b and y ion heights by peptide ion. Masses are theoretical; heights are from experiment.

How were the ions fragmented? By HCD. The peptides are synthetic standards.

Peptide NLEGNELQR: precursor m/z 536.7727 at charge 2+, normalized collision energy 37
175.119 210 y1
228.134 190 b2
303.178 90 y2
357.177 90 b3
414.198 20 b4
416.262 160 y3
545.304 80 y4
659.347 90 y5
716.369 829 y6
845.411 999 y7
958.495 20 y8

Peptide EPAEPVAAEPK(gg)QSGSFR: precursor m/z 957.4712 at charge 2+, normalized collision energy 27
175.119 20 y1
227.103 20 b2
298.140 120 b3
427.182 190 b4
466.241 40 y4
510.765 60 y8++
553.273 90 y5
623.304 60 b6
646.323 50 y11++
681.331 60 y6
694.341 70 b7
744.384 839 y13++
765.378 80 b8
808.905 80 y14++
844.424 40 y15++
892.950 80 y16++
894.420 100 b9
923.469 30 y7
1020.522 999 y8
1149.565 380 y9
1220.602 539 y10
1291.639 709 y11
1390.707 90 y12
1487.760 809 y13
1616.803 30 y14
1687.840 30 y15

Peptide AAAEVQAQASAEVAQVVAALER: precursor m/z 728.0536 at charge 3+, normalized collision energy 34
143.081 90 b2
175.119 160 y1
214.119 90 b3
304.162 80 y2
343.161 200 b4
417.246 110 y3
442.230 150 b5
478.780 10 y9++
488.283 290 y4
559.320 500 y5
570.288 130 b6
592.835 20 y11++
641.325 140 b7
658.388 999 y6
757.457 480 y7
769.384 130 b8
840.421 120 b9
885.515 430 y8
927.453 70 b10
956.552 400 y9
998.490 50 b11
1055.621 90 y10
1127.533 230 b12
1184.663 60 y11
1226.601 30 b13
1255.700 20 y12
1297.638 20 b14
1342.733 30 y13
1413.770 20 y14

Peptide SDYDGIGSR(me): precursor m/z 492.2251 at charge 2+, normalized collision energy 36
189.135 180 y1
203.066 230 b2
276.167 40 y2
333.188 490 y3
366.130 20 b3
446.272 130 y4
503.294 999 y5
538.178 10 b5
618.321 649 y6
781.384 290 y7
896.411 30 y8

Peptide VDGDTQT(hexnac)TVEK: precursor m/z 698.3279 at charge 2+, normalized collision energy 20
147.113 250 y1
215.103 999 b2
272.124 90 b3
276.155 270 y2
375.224 120 y3
387.151 480 b4
476.271 210 y4
488.199 200 b5
591.280 90 y9++
616.257 110 b6
780.399 330 y5
908.457 390 y6
1009.505 589 y7
1124.532 100 y8
1181.553 969 y9
1296.580 230 y10

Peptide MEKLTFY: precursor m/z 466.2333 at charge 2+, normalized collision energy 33
182.081 999 y1
261.090 120 b2
329.150 260 y2
389.185 80 b3
430.197 40 y3
502.269 140 b4
603.317 210 b5
671.376 240 y5
750.385 90 b6
800.419 200 y6

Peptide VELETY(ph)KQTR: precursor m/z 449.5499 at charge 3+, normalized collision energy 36
175.119 280 y1
229.118 390 b2
266.664 30 y4++
276.167 370 y2
342.202 10 b3
388.179 270 y5++
404.225 470 y3
438.702 689 y6++
472.212 40 b7++
503.224 240 y7++
532.320 589 y4
559.766 260 y8++
624.287 40 y9++
775.350 470 y5
876.398 999 y6
1005.440 200 y7

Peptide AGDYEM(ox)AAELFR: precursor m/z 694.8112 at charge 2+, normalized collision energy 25
129.066 60 b2
175.119 290 y1
244.093 509 b3
322.187 440 y2
407.156 150 b4
427.215 50 y7++
435.271 470 y3
491.737 110 y8++
536.199 290 b5
564.314 579 y4
573.268 390 y9++
630.782 90 y10++
635.351 749 y5
659.293 80 y11++
683.234 210 b6
706.388 969 y6
754.271 180 b7
825.308 130 b8
853.424 999 y7
954.351 130 b9
982.466 809 y8
1067.435 100 b10
1145.530 130 y9
1214.503 60 b11
1260.557 40 y10
1317.578 10 y11

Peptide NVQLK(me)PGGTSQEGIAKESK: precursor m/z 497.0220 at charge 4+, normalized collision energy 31
147.113 80 y1
214.119 340 b2
234.145 390 y2
281.663 70 y5++
338.205 20 y6++
342.177 80 b3
363.187 100 y3
366.716 230 y7++
431.237 90 y8++
455.261 30 b4
463.572 70 y14+++
491.282 140 y4
495.267 30 y9++
510.942 130 y15+++
538.783 170 y10++
548.637 430 y16+++
562.320 549 y5
589.307 40 y11++
591.323 999 y17+++
624.346 130 y18+++
675.404 160 y6
694.854 420 y14++
732.425 699 y7
765.910 100 y15++
822.452 90 y16++
861.468 430 y8
989.526 40 y9
1076.558 30 y10

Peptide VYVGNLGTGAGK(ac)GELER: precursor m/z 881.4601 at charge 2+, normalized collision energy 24
175.119 70 y1
263.139 310 b2
304.162 50 y2
362.207 70 b3
417.246 80 y3
419.229 30 b4
533.272 70 b5
546.288 30 y4
558.786 10 y11++
603.310 220 y5
615.328 30 y12++
646.356 190 b6
672.349 40 y13++
700.860 130 y14++
703.377 30 b7
750.394 460 y15++
773.415 50 y6
804.425 30 b8
830.437 280 y7
831.926 90 y16++
861.446 10 b9
901.474 120 y8
932.484 50 b10
958.495 370 y9
1059.543 230 y10
1116.564 999 y11
1159.611 40 b12
1229.648 190 y12
1343.691 90 y13
1345.675 10 b14
1400.713 290 y14
1499.781 90 y15
1587.801 10 b16

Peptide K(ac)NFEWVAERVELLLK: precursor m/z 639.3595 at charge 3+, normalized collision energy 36
147.113 999 y1
260.197 769 y2
285.156 909 b2
373.281 230 y3
432.224 330 b3
486.365 110 y4
535.832 110 y9++
561.267 70 b4
601.801 90 b9++
678.406 400 y11++
742.927 300 y12++
816.461 509 y13++
873.483 280 y14++
1070.657 619 y9
1169.725 320 y10
1355.805 250 y11

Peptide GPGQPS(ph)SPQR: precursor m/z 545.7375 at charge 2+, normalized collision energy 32
155.081 340 b2
175.119 70 y1
212.103 180 b3
340.162 999 b4
376.160 130 y6++
400.230 150 y3
437.214 10 b5
440.190 10 y7++
487.262 110 y4
517.227 70 y9++
751.313 240 y6
936.393 110 y8

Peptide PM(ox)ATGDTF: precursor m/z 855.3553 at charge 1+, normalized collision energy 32
245.095 999 b2
267.134 100 y2
316.133 509 b3
417.180 230 b4
474.202 70 b5
540.230 100 y5
589.229 579 b6
611.267 150 y6
690.276 70 b7

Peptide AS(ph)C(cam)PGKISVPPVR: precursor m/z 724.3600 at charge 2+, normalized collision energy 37
175.119 300 y1
371.240 60 y3
468.293 899 y4
525.327 220 y10++
567.361 140 y5
654.393 969 y6
767.477 999 y7
895.572 150 y8
952.594 300 y9
1049.647 769 y10